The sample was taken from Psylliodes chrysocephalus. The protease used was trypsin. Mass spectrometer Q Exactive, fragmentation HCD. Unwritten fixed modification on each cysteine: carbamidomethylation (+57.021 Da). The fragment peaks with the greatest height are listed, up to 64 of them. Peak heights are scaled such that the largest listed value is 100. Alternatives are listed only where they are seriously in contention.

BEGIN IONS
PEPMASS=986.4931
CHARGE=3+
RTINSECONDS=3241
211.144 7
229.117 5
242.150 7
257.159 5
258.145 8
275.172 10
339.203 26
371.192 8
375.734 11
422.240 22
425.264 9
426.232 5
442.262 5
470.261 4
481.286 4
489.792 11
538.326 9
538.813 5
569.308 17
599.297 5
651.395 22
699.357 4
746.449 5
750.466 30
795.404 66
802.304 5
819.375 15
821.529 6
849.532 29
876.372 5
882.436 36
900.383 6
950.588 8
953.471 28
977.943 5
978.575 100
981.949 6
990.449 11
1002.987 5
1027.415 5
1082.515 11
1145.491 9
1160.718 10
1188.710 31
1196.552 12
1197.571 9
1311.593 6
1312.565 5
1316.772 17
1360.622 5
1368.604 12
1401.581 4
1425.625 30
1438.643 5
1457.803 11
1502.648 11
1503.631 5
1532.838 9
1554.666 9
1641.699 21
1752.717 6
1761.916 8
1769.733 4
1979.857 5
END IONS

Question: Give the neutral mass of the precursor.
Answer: First m/z − 1.00728, then × 3: 2956.457 Da.

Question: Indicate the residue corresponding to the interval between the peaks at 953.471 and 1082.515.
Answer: With a residue mass of 129.043, glutamate (E) matches the gap of 129.044.

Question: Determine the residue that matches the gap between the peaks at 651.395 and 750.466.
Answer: The two peaks differ by 99.071; this matches valine (V), residue mass 99.068.

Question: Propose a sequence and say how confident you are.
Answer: GRPVAGIVVEPIQSEGGDNEASPEFFQK
Confidence: secure, 99%

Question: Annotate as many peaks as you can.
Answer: int PI 211.144, int VE 229.117, int IQ 242.150, y2-H2O 257.159, y2-NH3 258.145, y2 275.172, int PIQ 339.203, b8++ 375.734, y3 422.240, b9++ 425.264, int PIQS 426.232, b5 481.286, b10++ 489.792, b11++ 538.326, y4 569.308, b7 651.395, b8 750.466, y6 795.404, b9 849.532, y16-H2O++ 876.372, y7 882.436, y8 953.471, b10 978.575, y18-NH3++ 981.949, y18++ 990.449, b20++ 1002.987, y9 1082.515, a12 1160.718, b12 1188.710, y10 1196.552, y11 1311.593, b13 1316.772, y12 1368.604, y13 1425.625, b15 1532.838, y14 1554.666, y15 1641.699, y16-NH3 1752.717, b18 1761.916

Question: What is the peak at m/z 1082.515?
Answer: That's y9 at m/z 1082.515, in other words the last 9 residues (EASPEFFQK), charge 1+.